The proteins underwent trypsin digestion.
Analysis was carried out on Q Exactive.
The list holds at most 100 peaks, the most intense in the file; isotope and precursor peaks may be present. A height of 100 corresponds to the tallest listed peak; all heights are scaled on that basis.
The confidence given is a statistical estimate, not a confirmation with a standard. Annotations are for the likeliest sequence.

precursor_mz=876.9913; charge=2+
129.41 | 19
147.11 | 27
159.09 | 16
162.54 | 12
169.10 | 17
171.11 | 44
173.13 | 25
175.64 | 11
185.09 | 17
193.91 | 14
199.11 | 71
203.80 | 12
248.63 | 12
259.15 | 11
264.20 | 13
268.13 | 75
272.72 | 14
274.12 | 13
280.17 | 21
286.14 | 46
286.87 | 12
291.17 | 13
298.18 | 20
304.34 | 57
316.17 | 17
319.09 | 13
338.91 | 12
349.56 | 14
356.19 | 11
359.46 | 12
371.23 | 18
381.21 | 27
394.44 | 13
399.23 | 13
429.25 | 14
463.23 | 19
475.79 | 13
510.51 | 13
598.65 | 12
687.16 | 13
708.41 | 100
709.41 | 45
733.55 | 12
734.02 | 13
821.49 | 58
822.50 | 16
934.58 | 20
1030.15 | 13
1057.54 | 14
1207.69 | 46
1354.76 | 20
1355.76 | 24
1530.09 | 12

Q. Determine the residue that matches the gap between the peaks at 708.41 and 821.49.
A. Gap 113.08: leucine or isoleucine (L/I), residue mass 113.08.

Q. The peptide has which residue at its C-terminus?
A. That is lysine (K).

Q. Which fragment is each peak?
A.
ion	m/z
y1	147.11
y6	708.41
y7	821.49
y8	934.58
y10	1207.69
y11	1354.76
b2	199.11
b3	286.14
b4	399.23
b3-H2O	268.13
b4-H2O	381.21
a2	171.11
a4	371.23
int(PA)	169.10
int(PS)	185.09
int(SW)	274.12
int(PSI-H2O)	280.17
int(PSI)	298.18
int(PAF)	316.17
int(LPAF)	429.25
int(PAFF)	463.23
Imm-W	159.09
y6 iso1	709.41
y7 iso1	822.50
y11 iso1	1355.76

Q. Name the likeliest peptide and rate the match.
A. TPSIFSWILPAFFVK (near certain, 99%)

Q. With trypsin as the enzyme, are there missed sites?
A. None were missed.

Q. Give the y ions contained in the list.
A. y1, y6, y7, y8, y10 and y11.